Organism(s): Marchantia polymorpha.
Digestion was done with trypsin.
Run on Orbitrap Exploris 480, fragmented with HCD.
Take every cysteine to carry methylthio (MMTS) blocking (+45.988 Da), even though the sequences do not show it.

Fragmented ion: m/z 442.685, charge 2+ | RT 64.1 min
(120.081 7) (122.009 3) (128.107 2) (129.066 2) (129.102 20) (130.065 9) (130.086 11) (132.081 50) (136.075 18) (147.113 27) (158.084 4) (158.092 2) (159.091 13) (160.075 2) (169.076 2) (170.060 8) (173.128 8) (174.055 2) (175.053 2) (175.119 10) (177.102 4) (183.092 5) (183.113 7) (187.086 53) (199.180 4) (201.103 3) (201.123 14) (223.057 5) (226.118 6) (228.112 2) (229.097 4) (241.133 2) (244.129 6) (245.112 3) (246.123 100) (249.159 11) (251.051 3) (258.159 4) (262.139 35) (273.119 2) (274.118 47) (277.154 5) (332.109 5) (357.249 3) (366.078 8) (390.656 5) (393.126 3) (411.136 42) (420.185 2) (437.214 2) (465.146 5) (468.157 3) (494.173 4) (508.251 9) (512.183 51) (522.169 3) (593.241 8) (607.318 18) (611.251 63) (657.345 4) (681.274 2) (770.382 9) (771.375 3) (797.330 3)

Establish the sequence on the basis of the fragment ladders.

Precursor (2+) at m/z 442.685: neutral mass 883.355 Da.

Take water plus a proton (19.018) as the start and read the y series from the C-terminus:
y1 147.113: +128.095 = K
y2 262.139: +115.026 = D
y3 411.136: +148.997 = C(+45.99)
y4 512.183: +101.047 = T
y5 611.251: +99.068 = V
y6 797.330: +186.079 = W
From the last y ion to the whole peptide (MH+): 87.03 = S

Answer: the peptide is SWVTCDK, with calculated mass 883.357 Da.

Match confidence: secure
Peak annotations:
ion	m/z
y1-H2O	129.102
y1-NH3	130.086
y1	147.113
immonium W	159.091
internal VT-CO	173.128
internal VT-H2O	183.113
internal VT	201.123
internal TC-CO	223.057
y2-H2O	244.129
y2-NH3	245.112
a2	246.123
internal TC	251.051
y2	262.139
b2	274.118
internal TCD	366.078
y6-NH3++	390.656
y3-H2O	393.126
y3	411.136
internal VTCD	465.146
y4-H2O	494.173
y4	512.183
y5-H2O	593.241
y5	611.251
y6	797.330